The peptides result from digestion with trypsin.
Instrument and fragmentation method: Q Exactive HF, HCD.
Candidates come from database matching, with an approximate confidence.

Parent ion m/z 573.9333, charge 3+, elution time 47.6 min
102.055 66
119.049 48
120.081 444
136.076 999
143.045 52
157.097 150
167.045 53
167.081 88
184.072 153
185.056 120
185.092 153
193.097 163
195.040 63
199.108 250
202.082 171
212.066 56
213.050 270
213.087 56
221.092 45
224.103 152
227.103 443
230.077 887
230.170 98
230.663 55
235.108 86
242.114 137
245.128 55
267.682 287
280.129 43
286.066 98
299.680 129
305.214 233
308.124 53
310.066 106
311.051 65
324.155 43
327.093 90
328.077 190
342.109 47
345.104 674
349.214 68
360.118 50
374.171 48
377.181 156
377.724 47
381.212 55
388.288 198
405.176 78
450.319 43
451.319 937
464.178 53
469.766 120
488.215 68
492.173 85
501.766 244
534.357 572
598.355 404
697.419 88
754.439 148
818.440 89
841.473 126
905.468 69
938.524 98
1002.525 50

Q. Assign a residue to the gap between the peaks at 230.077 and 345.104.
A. The gap equals 115.027 and corresponds to aspartate (D), which has a residue mass of 115.027.

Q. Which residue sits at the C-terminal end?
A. Lysine, symbol K.

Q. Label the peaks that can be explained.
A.
102.06	Imm-E
120.08	Imm-F
136.08	Imm-Y
157.10	int(PS-CO)
167.08	int(PS-H2O)
185.09	int(PS)
193.10	int(GY-CO)
199.11	int(PE-CO)
202.08	a2
212.07	b2-H2O
213.05	b2-NH3
221.09	int(GY)
224.10	int(PSG-H2O)
227.10	int(PE)
230.08	b2
242.11	int(PSG)
245.13	int(FP)
267.68	y2-CH4SO++
299.68	y2++
305.21	cleaved tag
308.12	int(SGY)
324.16	int(PEP)
327.09	b3-H2O
328.08	b3-NH3
345.10	b3
349.21	y3-CH4SO++
374.17	int(FPE)
381.21	y3++
405.18	int(PSGY)
451.32	y1
464.18	a4
469.77	y6-CH4SO++
492.17	b4
501.77	y6++
534.36	y2-CH4SO
598.36	y2
697.42	y3-CH4SO
754.44	y4-CH4SO
818.44	y4
841.47	y5-CH4SO
905.47	y5
938.52	y6-CH4SO
1002.53	y6

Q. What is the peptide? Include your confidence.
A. NDDFPEPSGYM[Oxidation]K[TMTpro]
Match confidence: secure
Lower-ranked matches: none in contention

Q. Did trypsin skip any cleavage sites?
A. Zero.

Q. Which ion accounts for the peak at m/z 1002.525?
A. For m/z 1002.525, the assignment is y6: the last 6 residues (PSGYMK), charge 1+.

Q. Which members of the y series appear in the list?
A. y1, y2, y3, y4, y5 and y6.

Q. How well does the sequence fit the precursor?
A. Compared with the calculated m/z (573.9334), the error amounts to -0.1 ppm.